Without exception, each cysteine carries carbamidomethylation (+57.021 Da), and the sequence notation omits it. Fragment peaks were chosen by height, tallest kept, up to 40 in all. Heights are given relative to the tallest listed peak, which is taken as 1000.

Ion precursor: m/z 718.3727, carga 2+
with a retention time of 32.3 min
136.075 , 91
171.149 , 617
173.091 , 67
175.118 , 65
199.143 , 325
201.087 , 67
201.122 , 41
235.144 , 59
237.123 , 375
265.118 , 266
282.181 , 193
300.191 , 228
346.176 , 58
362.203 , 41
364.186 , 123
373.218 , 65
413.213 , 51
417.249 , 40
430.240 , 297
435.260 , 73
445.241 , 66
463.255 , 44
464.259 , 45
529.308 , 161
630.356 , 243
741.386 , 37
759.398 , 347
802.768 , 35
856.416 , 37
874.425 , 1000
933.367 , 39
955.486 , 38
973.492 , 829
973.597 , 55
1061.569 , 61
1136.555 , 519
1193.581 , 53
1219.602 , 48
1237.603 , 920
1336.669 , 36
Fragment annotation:
175.12 y1 +R
373.22 y3 +PT
430.24 y4 +G
529.31 y5 +V
630.36 y6 +T
759.40 y7 +E
874.43 y8 +D
973.49 y9 +V
1136.56 y10 +Y
1237.60 y11 +T
1336.67 y12 +V
199.14 b2 +VV
300.19 b3 +T
463.26 b4 +Y
413.21 y4-17
741.39 y7-18
856.42 y8-18
955.49 y9-18
1219.60 y11-18
282.18 b3-18
445.24 b4-18
171.15 a2
435.26 a4
201.12 int VT
237.12 int TY-28
265.12 int TY
346.18 int VTY-18
364.19 int VTY
136.08 Imm-Y
Leading candidate: VVTYVDETVGPTR [confident, 99%]
Mods: none
Molecular formula: C63H102N16O22
Intensity explained: 93%
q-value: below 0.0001
Protein match: GldN (gldN, A5FIT1)
Neutral mass: 1434.731 Da
Residues the ladder does not order: P11-T12

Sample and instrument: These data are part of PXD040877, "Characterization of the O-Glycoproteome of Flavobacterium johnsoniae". Organism of origin: Flavobacterium johnsoniae UW101. Sample details: strain: UW101; extract: SDS-PAGE gel bands, trypsin digest. Digestion: trypsin. The data come from Orbitrap Fusion Lumos.